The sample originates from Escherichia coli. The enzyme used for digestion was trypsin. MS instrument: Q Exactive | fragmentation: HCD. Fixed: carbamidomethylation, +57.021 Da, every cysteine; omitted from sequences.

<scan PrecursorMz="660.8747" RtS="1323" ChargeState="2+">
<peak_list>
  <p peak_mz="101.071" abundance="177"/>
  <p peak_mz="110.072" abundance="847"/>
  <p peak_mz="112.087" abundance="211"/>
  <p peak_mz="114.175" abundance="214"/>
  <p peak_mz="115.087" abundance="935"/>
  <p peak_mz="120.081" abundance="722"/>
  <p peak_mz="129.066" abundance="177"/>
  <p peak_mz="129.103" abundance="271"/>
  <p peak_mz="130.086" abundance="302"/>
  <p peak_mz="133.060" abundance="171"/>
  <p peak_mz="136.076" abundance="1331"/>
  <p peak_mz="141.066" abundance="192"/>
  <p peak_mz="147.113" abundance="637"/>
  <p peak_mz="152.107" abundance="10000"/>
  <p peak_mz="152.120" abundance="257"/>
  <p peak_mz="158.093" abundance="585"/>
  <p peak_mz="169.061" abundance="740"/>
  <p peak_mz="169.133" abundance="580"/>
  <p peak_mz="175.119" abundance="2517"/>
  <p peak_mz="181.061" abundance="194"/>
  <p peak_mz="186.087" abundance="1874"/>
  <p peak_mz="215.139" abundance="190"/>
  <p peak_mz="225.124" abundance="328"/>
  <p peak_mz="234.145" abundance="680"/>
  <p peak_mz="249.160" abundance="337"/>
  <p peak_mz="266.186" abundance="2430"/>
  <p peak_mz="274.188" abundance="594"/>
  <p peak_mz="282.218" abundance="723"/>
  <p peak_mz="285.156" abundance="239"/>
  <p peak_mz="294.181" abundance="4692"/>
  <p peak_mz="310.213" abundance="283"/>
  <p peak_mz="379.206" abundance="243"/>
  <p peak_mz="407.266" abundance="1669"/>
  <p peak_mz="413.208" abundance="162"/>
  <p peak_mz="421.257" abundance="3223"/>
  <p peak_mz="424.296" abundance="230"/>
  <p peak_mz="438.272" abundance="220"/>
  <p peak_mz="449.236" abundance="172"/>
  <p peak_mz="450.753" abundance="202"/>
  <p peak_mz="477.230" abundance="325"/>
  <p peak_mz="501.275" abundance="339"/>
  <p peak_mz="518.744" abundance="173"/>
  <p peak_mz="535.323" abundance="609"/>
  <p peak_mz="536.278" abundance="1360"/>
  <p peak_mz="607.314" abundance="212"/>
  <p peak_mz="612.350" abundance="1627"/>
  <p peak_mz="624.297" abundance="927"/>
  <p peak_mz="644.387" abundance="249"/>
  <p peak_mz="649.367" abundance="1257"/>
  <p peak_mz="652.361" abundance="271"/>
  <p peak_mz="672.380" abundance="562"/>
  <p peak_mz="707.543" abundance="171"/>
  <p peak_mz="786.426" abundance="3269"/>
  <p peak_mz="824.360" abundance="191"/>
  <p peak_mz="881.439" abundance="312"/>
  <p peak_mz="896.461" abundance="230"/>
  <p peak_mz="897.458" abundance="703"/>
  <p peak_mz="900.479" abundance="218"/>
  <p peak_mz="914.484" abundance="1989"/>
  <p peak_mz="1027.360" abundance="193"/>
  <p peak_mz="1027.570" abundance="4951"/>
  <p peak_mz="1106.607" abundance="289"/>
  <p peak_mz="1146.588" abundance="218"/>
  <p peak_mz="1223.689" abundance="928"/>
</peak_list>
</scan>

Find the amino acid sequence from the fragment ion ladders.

The neutral mass of the precursor (m/z 660.8747, 2+) is 1319.735 Da.

y ions in order from the C-terminus, measured from water plus a proton (19.018):
y1 175.119: +156.101 = R
y2 274.188: +99.069 = V
y3 421.257: +147.069 = F
y4 536.278: +115.021 = D
y5 649.367: +113.089 = L/I
y6 786.426: +137.059 = H
y7 914.484: +128.058 = Q
y8 1027.570: +113.086 = L/I
y 1223.689: +196.119 = possibly P + V (order not shown)
From the last y ion up to MH+: 97.05 = P

b series (read from the N-terminus; start 1.007, a proton):
b2 294.181: +293.174 = possibly H + R (order not shown)
b3 407.266: +113.085 = L/I
b4 535.323: +128.057 = Q
b5 672.380: +137.057 = H

The steps fix P[196.119 Da]LQHLDFVR, where a mass stands for residues that they leave open. Mass does not tell L from I, so L stands for either.

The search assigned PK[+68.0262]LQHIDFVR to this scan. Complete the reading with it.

- K[+68.0262]: calculated 196.121, observed 196.119
Calculated mass 1319.735 Da; observed 1319.735 Da.

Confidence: strong, 90%
Matched peaks:
* 101.07 = imm. Q
* 110.07 = imm. H
* 112.09 = imm. R-NH3
* 120.08 = imm. F
* 158.09 = y1-NH3
* 175.12 = y1
* 266.19 = a2
* 274.19 = y2
* 282.22 = K[+68.0262]L-CO internal
* 294.18 = b2
* 310.21 = K[+68.0262]L internal
* 379.21 = LQH internal
* 407.27 = b3
* 421.26 = y3
* 438.27 = K[+68.0262]LQ internal
* 449.24 = y7-NH3^2+
* 450.75 = b7^2+
* 535.32 = b4
* 536.28 = y4
* 612.35 = y9^2+
* 644.39 = a5
* 649.37 = y5
* 652.36 = precursor-NH3^2+
* 672.38 = b5
* 786.43 = y6
* 897.46 = y7-NH3
* 914.48 = y7
* 1027.57 = y8
* 1223.69 = y9